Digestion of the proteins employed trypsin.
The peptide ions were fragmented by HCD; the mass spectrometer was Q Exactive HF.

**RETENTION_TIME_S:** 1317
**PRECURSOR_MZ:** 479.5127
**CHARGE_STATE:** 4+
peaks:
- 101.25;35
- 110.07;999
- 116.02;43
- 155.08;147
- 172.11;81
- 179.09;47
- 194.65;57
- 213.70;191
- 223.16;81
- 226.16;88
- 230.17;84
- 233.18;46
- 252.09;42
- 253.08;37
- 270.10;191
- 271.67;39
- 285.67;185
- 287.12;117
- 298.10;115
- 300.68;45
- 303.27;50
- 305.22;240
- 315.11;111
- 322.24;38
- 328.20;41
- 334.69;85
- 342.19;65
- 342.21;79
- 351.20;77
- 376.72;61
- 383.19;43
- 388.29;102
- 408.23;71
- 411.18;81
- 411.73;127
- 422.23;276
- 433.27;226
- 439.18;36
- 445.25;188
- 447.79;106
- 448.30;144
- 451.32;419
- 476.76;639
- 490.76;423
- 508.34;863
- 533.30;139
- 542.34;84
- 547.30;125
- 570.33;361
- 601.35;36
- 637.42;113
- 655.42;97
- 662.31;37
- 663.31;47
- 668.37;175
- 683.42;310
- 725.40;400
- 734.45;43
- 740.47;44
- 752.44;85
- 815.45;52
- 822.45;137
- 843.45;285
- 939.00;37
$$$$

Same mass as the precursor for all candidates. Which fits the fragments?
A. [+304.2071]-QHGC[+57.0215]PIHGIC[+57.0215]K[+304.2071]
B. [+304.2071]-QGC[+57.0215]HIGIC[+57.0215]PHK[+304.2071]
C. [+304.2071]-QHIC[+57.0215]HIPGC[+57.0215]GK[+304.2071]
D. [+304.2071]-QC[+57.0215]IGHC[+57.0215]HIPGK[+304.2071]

Answer: C
The number of matched b and y ions is 5 for A, 3 for B, 17 for C and 4 for D.

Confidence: 99%
Peak labels: y1 (451.32) | y1++ (226.16) | y2 (508.34) | y3 (668.37) | y3++ (334.69) | y4 (725.40) | y5 (822.45) | y5++ (411.73) | b1 (433.27) | b2 (570.33) | b2++ (285.67) | b3 (683.42) | b3++ (342.21) | b4 (843.45) | b4++ (422.23) | b5++ (490.76) | b6++ (547.30) | a2 (542.34) | a3 (655.42) | a4 (815.45) | internal PG (155.08) | internal C[+57.0215]H-CO (270.10) | internal C[+57.0215]H (298.10) | internal PGC[+57.0215] (315.11) | internal HIC[+57.0215] (411.18) | immonium H (110.07) | cleaved tag (305.22)